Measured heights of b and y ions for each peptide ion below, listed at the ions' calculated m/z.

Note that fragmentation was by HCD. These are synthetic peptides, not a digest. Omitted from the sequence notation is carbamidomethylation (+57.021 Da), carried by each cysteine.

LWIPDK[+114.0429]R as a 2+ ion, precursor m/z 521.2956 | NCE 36
175.1190 12 y1
300.1707 57 b2
315.1719 10 y4^2
413.2547 1 b3
417.2568 70 y2
629.3365 100 y4
742.4206 36 y5
928.4999 6 y6

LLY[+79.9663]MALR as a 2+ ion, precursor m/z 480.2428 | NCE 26
175.1190 6 y1
227.1754 18 b2
288.2030 4 y2
359.2401 6 y3
423.7008 33 y6^2
470.2051 10 b3
490.2806 15 y4
601.2455 1 b4
672.2827 2 b5
733.3103 100 y5
846.3943 33 y6

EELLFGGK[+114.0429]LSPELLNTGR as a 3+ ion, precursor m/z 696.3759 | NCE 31
175.1190 5 y1
232.1404 3 y2
259.0925 48 b2
333.1881 4 y3
372.1765 35 b3
447.2310 30 y4
450.2509 43 y8^2
485.2606 11 b4
493.7669 8 y9^2
560.3151 31 y5
671.3779 7 y11^2
673.3992 31 y6
699.8886 8 y12^2
728.3994 19 y13^2
801.9335 47 y14^2
802.4418 40 y7
858.4756 16 y15^2
899.4945 100 y8
915.0176 10 y16^2
986.5266 63 y9
988.5098 5 b8
1099.6106 33 y10

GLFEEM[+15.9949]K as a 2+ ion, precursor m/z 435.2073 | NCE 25
147.1128 2 y1
171.1128 22 b2
294.1482 10 y2
318.1812 2 b3
350.1545 40 y5^2
406.6966 2 y6^2
423.1908 12 y3
552.2334 28 y4
699.3018 100 y5